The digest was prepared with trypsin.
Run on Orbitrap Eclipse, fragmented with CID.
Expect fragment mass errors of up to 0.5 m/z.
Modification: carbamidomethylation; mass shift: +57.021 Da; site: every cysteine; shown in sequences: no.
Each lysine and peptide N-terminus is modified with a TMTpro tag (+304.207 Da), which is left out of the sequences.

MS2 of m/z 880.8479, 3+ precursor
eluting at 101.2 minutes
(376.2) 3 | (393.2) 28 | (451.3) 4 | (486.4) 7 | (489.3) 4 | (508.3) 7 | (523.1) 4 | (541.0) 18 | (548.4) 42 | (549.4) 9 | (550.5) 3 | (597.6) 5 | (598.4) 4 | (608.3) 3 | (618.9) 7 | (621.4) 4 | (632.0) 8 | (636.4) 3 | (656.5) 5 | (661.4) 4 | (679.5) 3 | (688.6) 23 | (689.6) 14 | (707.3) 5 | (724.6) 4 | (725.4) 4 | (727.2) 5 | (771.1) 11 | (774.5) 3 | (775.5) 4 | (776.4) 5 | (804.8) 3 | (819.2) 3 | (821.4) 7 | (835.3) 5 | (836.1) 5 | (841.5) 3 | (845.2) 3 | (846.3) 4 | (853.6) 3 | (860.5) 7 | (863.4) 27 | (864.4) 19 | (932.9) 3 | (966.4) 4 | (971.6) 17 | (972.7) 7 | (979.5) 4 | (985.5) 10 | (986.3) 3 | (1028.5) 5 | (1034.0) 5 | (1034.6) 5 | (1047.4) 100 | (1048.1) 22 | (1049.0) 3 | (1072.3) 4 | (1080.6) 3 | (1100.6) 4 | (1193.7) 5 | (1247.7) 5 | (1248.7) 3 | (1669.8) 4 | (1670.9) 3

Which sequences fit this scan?
#1 IAASYGNVISIFEPVNLPK | near certain

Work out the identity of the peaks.
451.3  y1
486.4  y6++
489.3  b2
541.0  b8++
548.4  y2
549.4  y2 13C
597.6  b9++
632.0  b10-H2O++
661.4  y3
688.6  b11-H2O++
724.6  y10++
771.1  b12++
775.5  y4
971.6  y6
972.7  y6 13C
1047.4  b17++
1080.6  b8
1100.6  y7
1193.7  b9
1247.7  y8
1248.7  y8 13C
1669.8  b13
1670.9  b13 13C

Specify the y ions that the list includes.
y1, y2, y3, y4, y6, y7, y8 and y10.